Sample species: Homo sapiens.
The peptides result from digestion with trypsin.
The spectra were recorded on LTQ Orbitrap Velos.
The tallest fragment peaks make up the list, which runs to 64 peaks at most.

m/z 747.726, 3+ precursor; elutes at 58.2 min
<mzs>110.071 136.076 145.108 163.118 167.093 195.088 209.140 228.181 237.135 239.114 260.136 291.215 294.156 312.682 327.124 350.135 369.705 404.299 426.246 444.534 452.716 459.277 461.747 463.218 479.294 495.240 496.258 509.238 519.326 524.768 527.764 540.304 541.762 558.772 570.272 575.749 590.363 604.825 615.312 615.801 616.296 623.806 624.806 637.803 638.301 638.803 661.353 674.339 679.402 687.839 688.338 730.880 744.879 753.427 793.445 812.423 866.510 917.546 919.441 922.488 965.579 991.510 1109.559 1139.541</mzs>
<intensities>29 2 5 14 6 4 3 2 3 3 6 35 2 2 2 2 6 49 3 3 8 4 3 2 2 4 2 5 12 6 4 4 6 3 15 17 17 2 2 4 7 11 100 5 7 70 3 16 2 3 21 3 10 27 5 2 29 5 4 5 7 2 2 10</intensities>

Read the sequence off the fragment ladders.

The 3+ precursor at m/z 747.726 corresponds to a neutral mass of 2240.156 Da.

The y series is read from the C-terminus and starts from water plus a proton (19.018):
y1 291.215: +272.197 = K(+144.10)
y2 404.299: +113.084 = L/I
y3 519.326: +115.027 = D
y4 590.363: +71.037 = A
y5 753.427: +163.064 = Y
y6 866.510: +113.083 = L/I
y7 965.579: +99.069 = V
From the last y ion to the whole peptide (MH+): 1275.58 = a gap, not read here

b ladder (N-terminus first), start = proton (1.007):
b1 260.136: +259.129 = D with the terminal +144.10
b3 679.402: +419.266 = possibly F + K(+144.10) (order not shown)
b4 793.445: +114.043 = N
b5 922.488: +129.043 = E
b7 1139.541: +217.053 = possibly C(+57.02) + G (order not shown)

Across the two ladders, b 1139.541 to the complement of y 965.579: 137.05 = H

That gives (itraq4)-D<gap 419.266>NE<gap 217.053>HVLYADLK(itraq4); these steps do not settle the rest. Each L may be isoleucine.

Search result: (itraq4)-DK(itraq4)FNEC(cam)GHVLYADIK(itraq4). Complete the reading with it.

419.266 = K(itraq4)F (calculated 419.265)
217.053 = C(cam)G (calculated 217.052)
The whole peptide comes to 2240.163 Da, against 2240.156 measured.

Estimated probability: 99%
Annotated peaks: 638.803 (b8++); 404.299 (y2); 291.215 (y1); 110.071 (immonium H); 866.510 (y6); 753.427 (y5); 688.338 (b9++); 590.363 (y4); 570.272 (b7++); 519.326 (y3); 1139.541 (b7); 744.879 (b10++); 965.579 (y7); 541.762 (b6++); 167.093 (internal-GH-CO); 260.136 (b1); 922.488 (b5); 145.108 (intact tag); 793.445 (b4); 195.088 (internal-GH); 919.441 (b13++); 461.747 (b5++); 209.140 (internal-HV-CO); 661.353 (y14+++); 237.135 (internal-HV); 679.402 (b3); 136.076 (immonium Y); 350.135 (internal-YAD); 294.156 (internal-GHV); 463.218 (internal-LYAD)